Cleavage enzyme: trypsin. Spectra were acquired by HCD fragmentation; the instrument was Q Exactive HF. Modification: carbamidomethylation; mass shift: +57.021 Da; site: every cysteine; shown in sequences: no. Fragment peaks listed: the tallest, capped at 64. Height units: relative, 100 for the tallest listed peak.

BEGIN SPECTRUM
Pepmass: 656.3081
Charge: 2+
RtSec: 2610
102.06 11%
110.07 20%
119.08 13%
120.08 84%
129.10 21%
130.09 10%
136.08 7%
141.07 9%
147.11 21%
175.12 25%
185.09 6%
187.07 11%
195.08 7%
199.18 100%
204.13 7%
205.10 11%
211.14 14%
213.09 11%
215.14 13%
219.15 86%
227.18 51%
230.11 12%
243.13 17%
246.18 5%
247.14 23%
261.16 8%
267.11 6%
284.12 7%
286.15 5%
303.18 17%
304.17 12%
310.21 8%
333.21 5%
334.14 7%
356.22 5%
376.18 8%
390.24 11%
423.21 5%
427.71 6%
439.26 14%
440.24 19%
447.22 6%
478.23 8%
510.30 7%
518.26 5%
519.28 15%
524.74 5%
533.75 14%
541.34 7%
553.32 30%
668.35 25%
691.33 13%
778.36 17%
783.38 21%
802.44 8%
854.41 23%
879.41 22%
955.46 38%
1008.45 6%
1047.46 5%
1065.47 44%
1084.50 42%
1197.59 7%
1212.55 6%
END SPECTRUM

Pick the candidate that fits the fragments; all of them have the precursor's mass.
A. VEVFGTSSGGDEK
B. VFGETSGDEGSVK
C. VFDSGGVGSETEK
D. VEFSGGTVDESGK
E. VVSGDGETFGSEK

B, i.e. VFGETSGDEGSVK. Counting the matched b and y ions gives 2 for A, 13 for B, 4 for C, 4 for D and 2 for E.

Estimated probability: 0.99
Peaks accounted for: 147.11 (y_1 +K), 246.18 (y_2 +V), 333.21 (y_3 +S), 390.24 (y_4 +G), 519.28 (y_5 +E), 691.33 (y_7 +GD), 778.36 (y_8 +S), 879.41 (y_9 +T), 1008.45 (y_10 +E), 1065.47 (y_11 +G), 1212.55 (y_12 +F), 247.14 (b_2 +VF), 304.17 (b_3 +G), 129.10 (y_1-H2O), 130.09 (y_1-NH3), 1047.46 (y_11-H2O), 219.15 (a_2), 334.14 (FGE internal), 102.06 (imm(E)), 120.08 (imm(F))